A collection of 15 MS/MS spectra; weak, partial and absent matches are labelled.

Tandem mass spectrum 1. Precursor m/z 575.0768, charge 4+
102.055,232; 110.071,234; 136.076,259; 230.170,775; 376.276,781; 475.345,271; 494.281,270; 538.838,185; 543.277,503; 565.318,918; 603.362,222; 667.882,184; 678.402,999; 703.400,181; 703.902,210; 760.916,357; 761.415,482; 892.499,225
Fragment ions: y1 +K(+229.16) (376.28); y2 +V (475.35); y5++ +K(+229.16)ED (538.84); y6++ +E (603.36); y7++ +E (667.88); y8++ +A (703.40); y9++ +D (760.92); b2 +(+229.16)-YT (494.28); b3 +A (565.32); b4 +L (678.40); b6 +VD (892.50); E immonium (102.06); Y immonium (136.08); intact tag (230.17); y8++ isotope (703.90); y9++ isotope (761.42)
Interpretation: (+229.16)-YTALVDAEEK(+229.16)EDVK(+229.16) - 99%
Precursor error: +0.4 ppm

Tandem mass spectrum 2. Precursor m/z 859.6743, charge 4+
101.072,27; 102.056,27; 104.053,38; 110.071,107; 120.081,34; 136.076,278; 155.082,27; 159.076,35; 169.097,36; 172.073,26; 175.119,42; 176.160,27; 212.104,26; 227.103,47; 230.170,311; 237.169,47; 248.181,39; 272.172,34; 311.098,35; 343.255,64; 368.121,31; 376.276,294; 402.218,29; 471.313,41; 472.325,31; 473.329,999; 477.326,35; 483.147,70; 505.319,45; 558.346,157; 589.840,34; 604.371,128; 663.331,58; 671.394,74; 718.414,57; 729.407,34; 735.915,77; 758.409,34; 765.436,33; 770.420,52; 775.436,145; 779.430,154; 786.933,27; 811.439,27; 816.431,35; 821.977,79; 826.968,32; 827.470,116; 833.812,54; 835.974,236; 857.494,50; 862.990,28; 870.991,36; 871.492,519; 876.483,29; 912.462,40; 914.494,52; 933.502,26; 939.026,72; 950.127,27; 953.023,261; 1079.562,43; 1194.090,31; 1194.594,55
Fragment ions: y1 +K(+229.16) (376.28); y2 +P (473.33); y2++ (237.17); y3 +M (604.37); y4 +N (718.41); y5 +G (775.44); y6 +T (876.48); y7 +G (933.50); b1 +(+229.16)-L (343.26); b2 +Q (471.31); b4 +AE (671.39); b6++ +SK(+229.16) (558.35); b9++ +PEE (735.92); b10++ +S (779.43); b11++ +L (835.97); b12++ +A (871.49); b13++ +Y (953.02); y5-NH3 (758.41); b10-H2O++ (770.42); b11-H2O++ (826.97); int(GT) (159.08); int(GN) (172.07); int(PE) (227.10); Q immonium (101.07); E immonium (102.06); M immonium (104.05); Y immonium (136.08); intact tag (230.17)
Interpretation: (+229.16)-LQAESK(+229.16)PEESLAYSS(+79.97)DGGDGTGNMPK(+229.16) - 55% or (+229.16)-LQAESK(+229.16)PEESLAYS(+79.97)SDGGDGTGNMPK(+229.16) - 35% or (+229.16)-LQAESK(+229.16)PEESLAY(+79.97)SSDGGDGTGNMPK(+229.16) - 5%

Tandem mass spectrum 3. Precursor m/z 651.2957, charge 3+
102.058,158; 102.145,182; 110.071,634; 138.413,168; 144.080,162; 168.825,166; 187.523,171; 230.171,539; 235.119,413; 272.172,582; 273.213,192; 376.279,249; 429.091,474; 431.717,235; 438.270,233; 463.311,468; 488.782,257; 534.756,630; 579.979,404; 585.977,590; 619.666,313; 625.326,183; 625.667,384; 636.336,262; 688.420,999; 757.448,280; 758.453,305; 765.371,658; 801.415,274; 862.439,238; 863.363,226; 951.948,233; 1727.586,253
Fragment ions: y1 +K(+229.16) (376.28); y2 +S (463.31); y4 +PQ (688.42); b2 +(+229.16)-AH (438.27); b5 +S(+79.97)EE (863.36); y5-H3PO4 (757.45); y9-H3PO4++ (625.33); b4-H3PO4 (636.34); b6-H3PO4 (862.44); b6-H3PO4++ (431.72); a1 (273.21); int(PH) (235.12); H immonium (110.07); intact tag (230.17)
Interpretation: (+229.16)-AHS(+79.97)EEPHS(+79.97)PQSK(+229.16) - 99%
Precursor error: +0.5 ppm

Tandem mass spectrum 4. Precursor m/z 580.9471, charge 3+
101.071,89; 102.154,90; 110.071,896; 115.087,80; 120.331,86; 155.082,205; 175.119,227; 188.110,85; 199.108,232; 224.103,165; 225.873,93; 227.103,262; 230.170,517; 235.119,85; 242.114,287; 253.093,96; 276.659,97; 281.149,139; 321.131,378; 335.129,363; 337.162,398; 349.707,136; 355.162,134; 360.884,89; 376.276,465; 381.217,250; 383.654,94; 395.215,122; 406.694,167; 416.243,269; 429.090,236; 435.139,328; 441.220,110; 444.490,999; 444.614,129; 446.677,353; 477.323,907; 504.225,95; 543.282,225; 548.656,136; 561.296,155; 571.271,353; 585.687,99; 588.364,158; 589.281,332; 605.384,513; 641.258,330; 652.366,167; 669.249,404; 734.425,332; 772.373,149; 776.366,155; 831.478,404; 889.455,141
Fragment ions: y2 +S(+79.97)K(+229.16) (543.28); b4 (734.43); b5 +P (831.48); b5++ (416.24); y5-H3PO4++ (406.69); y5-H2O++ (446.68)
Interpretation: (+229.16)-RNSFPGT(+79.97)ES(+79.97)K(+229.16) - 90%
Precursor error: +8.3 ppm

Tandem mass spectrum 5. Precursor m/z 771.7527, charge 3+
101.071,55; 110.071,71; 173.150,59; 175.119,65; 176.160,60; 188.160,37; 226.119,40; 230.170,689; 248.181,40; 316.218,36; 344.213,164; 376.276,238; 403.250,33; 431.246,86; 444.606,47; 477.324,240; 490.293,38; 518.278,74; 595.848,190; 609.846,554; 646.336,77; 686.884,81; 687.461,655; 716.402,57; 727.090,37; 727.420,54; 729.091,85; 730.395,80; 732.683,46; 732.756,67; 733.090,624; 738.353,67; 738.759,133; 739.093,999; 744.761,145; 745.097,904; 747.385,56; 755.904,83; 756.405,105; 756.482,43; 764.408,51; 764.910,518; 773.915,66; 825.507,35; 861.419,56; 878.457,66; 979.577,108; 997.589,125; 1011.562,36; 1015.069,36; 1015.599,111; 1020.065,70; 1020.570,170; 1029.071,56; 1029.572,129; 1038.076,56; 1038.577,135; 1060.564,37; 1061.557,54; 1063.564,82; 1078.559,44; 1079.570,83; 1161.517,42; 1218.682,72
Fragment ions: y1 +K(+229.16) (376.28); y2 +T (477.32); y4 +PI (687.46); b1 +(+229.16)-N (344.21); b2 +S (431.25); b3 +S (518.28); b4 +Q (646.34); b5 +T (747.39); b7 +GG (861.42); b8 +K(+229.16) (1218.68); b8++ (609.85); b10++ +PG (686.88); b11++ +S (730.40); y5-H3PO4 (756.48); y8-H3PO4 (997.59); b12-H3PO4++ (764.91); a1 (316.22); a2 (403.25); precursor-H3PO4+++ (739.09); Q immonium (101.07); intact tag (230.17)
Interpretation: (+229.16)-NSSQTGGK(+229.16)PGSS(+79.97)PITK(+229.16) - 98%
Precursor error: +0.7 ppm

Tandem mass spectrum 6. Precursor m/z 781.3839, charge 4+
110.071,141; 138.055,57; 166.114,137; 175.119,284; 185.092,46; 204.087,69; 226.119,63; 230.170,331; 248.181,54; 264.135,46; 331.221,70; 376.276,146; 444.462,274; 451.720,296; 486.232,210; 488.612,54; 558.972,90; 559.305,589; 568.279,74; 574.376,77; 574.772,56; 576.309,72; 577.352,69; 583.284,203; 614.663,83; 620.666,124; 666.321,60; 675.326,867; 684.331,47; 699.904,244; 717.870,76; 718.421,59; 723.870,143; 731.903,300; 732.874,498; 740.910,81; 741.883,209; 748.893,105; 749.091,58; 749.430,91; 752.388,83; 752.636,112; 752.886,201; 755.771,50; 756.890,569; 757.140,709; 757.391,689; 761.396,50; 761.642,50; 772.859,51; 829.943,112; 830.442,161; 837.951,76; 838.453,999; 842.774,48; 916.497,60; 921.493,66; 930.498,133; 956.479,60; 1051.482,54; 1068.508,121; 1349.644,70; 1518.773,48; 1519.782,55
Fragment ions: y1 +R (175.12); y2 +R (331.22); y2++ (166.11); y7++ (451.72); b8+++ (488.61); b10++ +PD (838.45); b10+++ (559.31); b12++ +PS (930.50); b12+++ (620.67); y8-H3PO4++ (486.23); y9-H3PO4 (1068.51); y10-H3PO4++ (583.28); y12-H3PO4 (1349.64); y12-H3PO4++ (675.33); b5-NH3 (830.44); b10-NH3++ (829.94); b12-H2O++ (921.49); precursor-H3PO4++++ (756.89); int(PS) (185.09); intact tag (230.17); precursor-H3PO4++++ isotope (757.14); precursor-H3PO4++++ 2nd isotope (757.39)
Interpretation: (+229.16)-RNEAFVC(+57.02)K(+229.16)PDPSPPS(+79.97)PSEEERR - 85% or other - 15%
Precursor error: +0.2 ppm

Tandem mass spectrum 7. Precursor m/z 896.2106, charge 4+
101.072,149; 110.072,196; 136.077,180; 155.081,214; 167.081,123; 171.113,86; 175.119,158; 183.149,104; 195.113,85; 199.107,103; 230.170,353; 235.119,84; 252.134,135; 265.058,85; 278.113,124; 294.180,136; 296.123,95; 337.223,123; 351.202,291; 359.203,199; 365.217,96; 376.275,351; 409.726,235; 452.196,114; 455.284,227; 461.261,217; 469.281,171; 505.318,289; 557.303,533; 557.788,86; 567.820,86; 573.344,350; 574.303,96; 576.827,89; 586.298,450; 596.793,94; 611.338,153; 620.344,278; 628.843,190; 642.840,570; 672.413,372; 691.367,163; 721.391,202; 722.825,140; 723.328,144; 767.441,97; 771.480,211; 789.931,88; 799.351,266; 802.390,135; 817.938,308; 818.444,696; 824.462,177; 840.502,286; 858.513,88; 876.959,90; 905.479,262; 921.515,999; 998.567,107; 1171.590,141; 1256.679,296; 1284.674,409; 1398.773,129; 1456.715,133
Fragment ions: y1 +R (175.12); y3 +PS (359.20); y5 +PT (557.30); y7 +PL (767.44); y8 +G (824.46); y9 +P (921.52); y9++ (461.26); b4++ (294.18); b9++ (557.79); b10 +G (1171.59); b10++ (586.30); b11 +L (1284.67); b11++ (642.84); b12++ +P (691.37); b15++ +PVG (817.94); b27++ (1456.72); y14-H3PO4 (1398.77); y17-H3PO4++ (876.96); a11 (1256.68); int(GPP) (252.13); int(PPVG) (351.20); int(GLPP) (365.22); int(PPPC(+57.02)) (452.20); intact tag (230.17)
Interpretation: (+229.16)-RGSGTPEAEGLPPVGPPPC(+57.02)PS(+79.97)PTLPGPLPTPSR - 65% or (+229.16)-RGSGTPEAEGLPPVGPPPC(+57.02)PSPT(+79.97)LPGPLPTPSR - 20%

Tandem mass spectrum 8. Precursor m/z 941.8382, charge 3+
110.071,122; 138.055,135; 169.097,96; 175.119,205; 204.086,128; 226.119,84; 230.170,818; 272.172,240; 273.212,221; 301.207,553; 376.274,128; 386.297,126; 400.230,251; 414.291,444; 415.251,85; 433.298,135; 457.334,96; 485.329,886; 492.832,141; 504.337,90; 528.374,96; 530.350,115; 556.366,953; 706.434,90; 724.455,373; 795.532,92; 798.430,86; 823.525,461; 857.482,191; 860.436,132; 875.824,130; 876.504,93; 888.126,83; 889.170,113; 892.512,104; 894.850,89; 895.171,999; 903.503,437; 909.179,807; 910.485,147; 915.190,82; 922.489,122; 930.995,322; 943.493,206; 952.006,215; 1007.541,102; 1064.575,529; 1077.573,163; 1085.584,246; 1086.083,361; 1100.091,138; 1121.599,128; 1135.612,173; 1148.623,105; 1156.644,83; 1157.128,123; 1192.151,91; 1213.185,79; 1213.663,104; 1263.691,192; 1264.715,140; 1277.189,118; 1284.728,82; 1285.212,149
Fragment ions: y1 +R (175.12); y3 +PQ (400.23); y7 (910.49); b1 +(+229.16)-A (301.21); b2 +L (414.29); b3 +A (485.33); b4 +A (556.37); b6 +PA (724.46); b7 +V (823.53); y9-H3PO4 (1135.61); y18-H3PO4++ (952.01); y21-H3PO4++ (1085.58); a1 (273.21); a2 (386.30); a3 (457.33); a4 (528.37); a7 (795.53); precursor-H3PO4+++ (909.18); int(AP) (169.10); int(PQ) (226.12); intact tag (230.17); y21-H3PO4++ isotope (1086.08)
Interpretation: (+229.16)-ALAAPAVPPAPGPPGPRS(+79.97)PQREPQR - 90%
Precursor error: +0.7 ppm

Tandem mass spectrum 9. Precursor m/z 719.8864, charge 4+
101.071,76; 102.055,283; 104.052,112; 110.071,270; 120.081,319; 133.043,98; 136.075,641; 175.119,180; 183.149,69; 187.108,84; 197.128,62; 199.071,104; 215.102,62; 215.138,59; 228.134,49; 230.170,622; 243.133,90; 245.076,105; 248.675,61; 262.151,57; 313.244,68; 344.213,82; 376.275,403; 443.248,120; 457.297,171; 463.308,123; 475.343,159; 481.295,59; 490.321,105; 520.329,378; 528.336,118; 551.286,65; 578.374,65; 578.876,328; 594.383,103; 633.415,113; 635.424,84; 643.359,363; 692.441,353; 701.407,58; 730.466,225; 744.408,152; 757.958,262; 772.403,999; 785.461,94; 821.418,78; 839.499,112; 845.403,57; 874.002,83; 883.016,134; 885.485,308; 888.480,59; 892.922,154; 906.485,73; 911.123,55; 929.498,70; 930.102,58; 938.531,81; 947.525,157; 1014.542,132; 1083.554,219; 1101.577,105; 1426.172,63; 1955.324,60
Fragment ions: y1 +K(+229.16) (376.28); y2 +S (463.31); y3 +G (520.33); y4 +L (633.42); y5 +P (730.47); y11++ (888.48); b1 +(+229.16)-N (344.21); b2 +L (457.30); b3 +A (528.34); b4 +D (643.36); b5 +E (772.40); b6 +I (885.49); y7-H3PO4++ (578.88); y8-H3PO4++ (635.42); y9-H3PO4++ (692.44); y10-H3PO4++ (757.96); y11-H3PO4++ (839.50); y12-H3PO4++ (883.02); y13-H3PO4++ (947.53); b8-H2O (1083.55); a5 (744.41); int(EI-CO) (215.14); int(NL) (228.13); int(EI) (243.13); int(DE) (245.08); E immonium (102.06); M immonium (104.05); Y immonium (136.08); intact tag (230.17)
Interpretation: (+229.16)-NLADEIESYMNLK(+229.16)S(+79.97)PLGSK(+229.16) - 99%
Precursor error: +5.3 ppm

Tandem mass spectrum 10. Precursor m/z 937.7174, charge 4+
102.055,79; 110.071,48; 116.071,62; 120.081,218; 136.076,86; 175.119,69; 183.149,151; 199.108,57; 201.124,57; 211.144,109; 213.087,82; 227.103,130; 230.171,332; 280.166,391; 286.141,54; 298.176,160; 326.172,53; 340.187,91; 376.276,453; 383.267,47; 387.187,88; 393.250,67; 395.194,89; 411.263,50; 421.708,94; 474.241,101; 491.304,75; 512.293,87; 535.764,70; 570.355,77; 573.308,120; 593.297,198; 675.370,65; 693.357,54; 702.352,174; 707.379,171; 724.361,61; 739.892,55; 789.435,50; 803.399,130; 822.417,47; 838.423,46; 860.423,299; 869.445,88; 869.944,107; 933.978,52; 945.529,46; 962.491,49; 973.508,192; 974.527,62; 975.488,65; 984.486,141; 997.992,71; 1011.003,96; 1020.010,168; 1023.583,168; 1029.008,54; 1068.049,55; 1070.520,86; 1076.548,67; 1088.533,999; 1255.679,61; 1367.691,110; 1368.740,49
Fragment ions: y1 +K(+229.16) (376.28); y2 +D (491.30); y4 +SE (707.38); y8++ (724.36); y10++ +VE (838.42); b2 +(+229.16)-ED (474.24); b3 +V (573.31); b4 +E (702.35); b5 +T (803.40); b6 +G (860.42); b7 +L (973.51); b8 +D (1088.53); y8-H3PO4++ (675.37); y9-H3PO4++ (739.89); y10-H3PO4++ (789.44); y11-H3PO4++ (869.45); y13-H3PO4++ (984.49); y14-H3PO4++ (1020.01); y15-H3PO4++ (1076.55); b8-H2O (1070.52); b11-H2O (1367.69); int(PL-CO) (183.15); int(LS) (201.12); int(PL) (211.14); int(DP) (213.09); int(PLS-H2O) (280.17); int(GLD) (286.14); int(PLS) (298.18); int(LDP) (326.17); int(VETG) (387.19); int(PLSL) (411.26); E immonium (102.06); intact tag (230.17); y11-H3PO4++ isotope (869.94)
Interpretation: (+229.16)-EDVETGLDPLSLLATEC(+57.02)VEK(+229.16)TS(+79.97)DSEDK(+229.16) - 60% or (+229.16)-EDVETGLDPLSLLATEC(+57.02)VEK(+229.16)T(+79.97)SDSEDK(+229.16) - 35%

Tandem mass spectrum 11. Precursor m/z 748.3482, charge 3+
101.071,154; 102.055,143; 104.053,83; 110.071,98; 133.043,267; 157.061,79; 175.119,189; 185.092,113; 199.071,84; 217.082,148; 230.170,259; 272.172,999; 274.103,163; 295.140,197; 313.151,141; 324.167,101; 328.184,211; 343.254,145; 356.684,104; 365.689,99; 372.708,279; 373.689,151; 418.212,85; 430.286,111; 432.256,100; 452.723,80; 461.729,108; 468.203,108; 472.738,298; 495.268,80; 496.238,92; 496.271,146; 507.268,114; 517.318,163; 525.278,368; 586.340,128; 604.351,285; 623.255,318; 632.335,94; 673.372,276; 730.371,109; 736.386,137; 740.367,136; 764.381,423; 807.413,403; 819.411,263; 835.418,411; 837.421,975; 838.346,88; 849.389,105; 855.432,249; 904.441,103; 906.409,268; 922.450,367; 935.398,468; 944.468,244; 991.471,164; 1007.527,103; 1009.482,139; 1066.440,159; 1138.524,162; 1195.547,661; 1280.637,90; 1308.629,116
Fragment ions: y1 +R (175.12); y2 +P (272.17); y5 +PSS(+79.97) (623.26); y7 +SQ (838.35); y8 +P (935.40); y8++ (468.20); b1 +(+229.16)-L (343.25); b2 +S (430.29); b3 +S (517.32); b4 +S (604.35); b5 +C(+57.02) (764.38); b6 +A (835.42); b7 +S (922.45); b8 +S (1009.48); b9 +E (1138.52); b10 +G (1195.55); b11 +L (1308.63); y5-H3PO4 (525.28); y7-H3PO4 (740.37); y8-H3PO4 (837.42); y10-H3PO4 (1007.53); b4-H2O (586.34); b7-H2O (904.44); b8-H2O (991.47); a5 (736.39); a11 (1280.64); int(PS) (185.09); int(SE-H2O) (199.07); int(SE) (217.08); int(SEG) (274.10); int(PSQ-H2O) (295.14); int(PSQ) (313.15); Q immonium (101.07); E immonium (102.06); C(cam) immonium (133.04); intact tag (230.17)
Interpretation: (+229.16)-LSSSC(+57.02)ASSEGLPSQPSS(+79.97)PR - 90% or (+229.16)-LSSSC(+57.02)ASSEGLPSQPS(+79.97)SPR - 5%
Precursor error: +3.9 ppm

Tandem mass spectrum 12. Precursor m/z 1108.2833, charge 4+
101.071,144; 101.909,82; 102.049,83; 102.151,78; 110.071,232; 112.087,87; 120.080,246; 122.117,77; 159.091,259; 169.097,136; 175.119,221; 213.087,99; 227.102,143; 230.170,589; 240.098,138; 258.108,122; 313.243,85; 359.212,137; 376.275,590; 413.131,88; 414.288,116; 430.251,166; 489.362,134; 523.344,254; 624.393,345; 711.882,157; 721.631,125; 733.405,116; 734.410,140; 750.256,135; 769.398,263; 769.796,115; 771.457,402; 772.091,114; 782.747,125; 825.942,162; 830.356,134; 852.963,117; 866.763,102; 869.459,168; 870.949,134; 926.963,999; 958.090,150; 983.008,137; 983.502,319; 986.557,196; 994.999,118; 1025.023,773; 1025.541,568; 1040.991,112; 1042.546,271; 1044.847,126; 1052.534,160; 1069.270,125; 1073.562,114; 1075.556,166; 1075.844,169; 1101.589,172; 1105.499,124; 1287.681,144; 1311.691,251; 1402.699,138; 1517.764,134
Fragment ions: y1 +K(+229.16) (376.28); y2 +F (523.34); y3 +T (624.39); y4 +F (771.46); y6 +SQ (986.56); y7 +D (1101.59); y8 +W (1287.68); y9 +D (1402.70); b1 +(+229.16)-E (359.21); b2 +A (430.25); b8++ (711.88); b9++ +D (769.40); b10++ +L (825.94); b11++ +S (869.46); b12++ +D (926.96); b13++ +L (983.50); b14-H3PO4++ (1025.02); b15-H3PO4++ (1073.56); int(PA) (169.10); int(QE-H2O) (240.10); int(QE) (258.11); Q immonium (101.07); F immonium (120.08); W immonium (159.09); intact tag (230.17)
Interpretation: (+229.16)-EALK(+229.16)DEYDDLSDLT(+79.97)PAQQETLNDWDSQFTFK(+229.16) - 90%
Precursor error: -2.1 ppm

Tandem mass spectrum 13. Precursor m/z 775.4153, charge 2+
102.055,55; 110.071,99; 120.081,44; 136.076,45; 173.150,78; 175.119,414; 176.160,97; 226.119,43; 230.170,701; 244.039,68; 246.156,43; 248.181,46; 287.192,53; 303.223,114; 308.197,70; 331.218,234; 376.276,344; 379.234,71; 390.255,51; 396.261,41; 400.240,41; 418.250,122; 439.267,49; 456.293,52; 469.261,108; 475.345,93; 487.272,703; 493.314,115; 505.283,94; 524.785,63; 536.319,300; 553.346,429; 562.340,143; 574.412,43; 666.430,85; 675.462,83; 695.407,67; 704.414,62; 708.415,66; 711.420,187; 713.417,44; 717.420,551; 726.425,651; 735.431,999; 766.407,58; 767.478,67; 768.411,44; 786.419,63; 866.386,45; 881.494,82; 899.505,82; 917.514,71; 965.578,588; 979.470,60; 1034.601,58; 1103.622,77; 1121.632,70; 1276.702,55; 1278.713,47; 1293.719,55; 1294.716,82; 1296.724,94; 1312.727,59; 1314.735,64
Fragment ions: y1 +R (175.12); y2 +A (246.16); y4 +PL (456.29); y5 +P (553.35); y6 +L (666.43); y7 +T (767.48); y9 +PT (965.58); b1 +(+229.16)-T (331.22); b2 +S (418.25); y4-NH3 (439.27); y5-NH3 (536.32); y10-H3PO4 (1034.60); y11-H3PO4 (1121.63); b2-H2O (400.24); b3-H3PO4 (487.27); b6-H3PO4 (786.42); b6-H2O (866.39); b7-H3PO4 (899.51); b7-H2O (979.47); a1 (303.22); a2 (390.26); precursor-H3PO4++ (726.43); precursor-H2O++ (766.41); int(LPP) (308.20); int(PPLA) (379.23); intact tag (230.17)
Interpretation: (+229.16)-TSS(+79.97)PTTLPPLAR - 98%
Precursor error: +2.9 ppm

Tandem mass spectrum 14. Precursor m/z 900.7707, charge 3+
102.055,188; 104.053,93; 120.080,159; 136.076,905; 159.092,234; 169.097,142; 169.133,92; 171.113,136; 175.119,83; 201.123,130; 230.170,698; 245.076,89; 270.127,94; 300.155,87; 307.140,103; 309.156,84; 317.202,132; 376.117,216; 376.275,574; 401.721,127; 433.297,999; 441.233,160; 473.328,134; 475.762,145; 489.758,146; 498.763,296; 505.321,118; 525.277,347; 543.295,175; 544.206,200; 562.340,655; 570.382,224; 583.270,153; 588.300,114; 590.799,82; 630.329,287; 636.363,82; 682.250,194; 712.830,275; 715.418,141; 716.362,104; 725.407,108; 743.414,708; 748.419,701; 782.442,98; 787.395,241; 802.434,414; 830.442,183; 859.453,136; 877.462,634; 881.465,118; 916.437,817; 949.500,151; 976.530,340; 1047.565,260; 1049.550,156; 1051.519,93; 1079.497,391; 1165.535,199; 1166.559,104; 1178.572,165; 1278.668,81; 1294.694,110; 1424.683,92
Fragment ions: y1 +K(+229.16) (376.28); y2 +G (433.30); y3 +E (562.34); y4 +W (748.42); y5 +E (877.46); y6 +V (976.53); y7 +A (1047.57); y17++ (1079.50); b1 +(+229.16)-S (317.20); b3 +PE (543.30); b4 +S (630.33); b5 +L (743.41); b6 +S (830.44); b9 +S(+79.97)PA (1165.54); y5-H2O (859.45); b5-H2O (725.41); a5 (715.42); int(PA) (169.10); int(AV) (171.11); int(SL) (201.12); int(ED) (245.08); int(DLA) (300.16); int(MED) (376.12); int(PAMED) (544.21); E immonium (102.06); M immonium (104.05); W immonium (159.09); intact tag (230.17)
Interpretation: (+229.16)-SPESLSS(+79.97)PAMEDLAVEWEGK(+229.16) - 98%
Precursor error: +3.5 ppm

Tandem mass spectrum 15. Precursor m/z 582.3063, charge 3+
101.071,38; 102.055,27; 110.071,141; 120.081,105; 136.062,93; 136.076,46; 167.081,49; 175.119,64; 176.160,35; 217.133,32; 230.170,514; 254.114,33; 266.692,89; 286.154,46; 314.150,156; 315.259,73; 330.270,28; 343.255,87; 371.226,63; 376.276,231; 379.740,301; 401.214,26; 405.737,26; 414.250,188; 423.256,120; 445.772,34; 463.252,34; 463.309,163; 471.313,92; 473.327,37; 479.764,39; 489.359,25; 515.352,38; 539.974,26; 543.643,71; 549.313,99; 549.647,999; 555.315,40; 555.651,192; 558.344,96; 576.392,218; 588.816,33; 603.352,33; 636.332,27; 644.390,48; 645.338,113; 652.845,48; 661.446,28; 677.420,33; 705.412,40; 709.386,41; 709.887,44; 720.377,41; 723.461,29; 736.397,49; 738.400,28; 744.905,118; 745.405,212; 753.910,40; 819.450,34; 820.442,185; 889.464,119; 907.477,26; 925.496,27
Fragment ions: y1 +K(+229.16) (376.28); y2++ +R (266.69); y4++ +PE (379.74); b1 +(+229.16)-L (343.26); b2 +Q (471.31); b3 +S (558.34); b4 +F (705.41); b5 +D (820.44); y2-NH3 (515.35); y3-NH3 (644.39); y4-NH3++ (371.23); y5-H3PO4++ (414.25); y8-H3PO4++ (588.82); y9-H3PO4++ (652.85); b6-H3PO4 (889.46); b9-H3PO4++ (636.33); a1 (315.26); a4 (677.42); precursor-H3PO4+++ (549.65); Q immonium (101.07); E immonium (102.06); F immonium (120.08); intact tag (230.17)
Interpretation: (+229.16)-LQSFDS(+79.97)PERK(+229.16) - 99%
Precursor error: +0.5 ppm

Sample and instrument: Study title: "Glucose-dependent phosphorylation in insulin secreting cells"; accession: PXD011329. Species sampled: Rattus norvegicus. The enzyme used for digestion was trypsin. Acquired on LTQ Orbitrap Elite.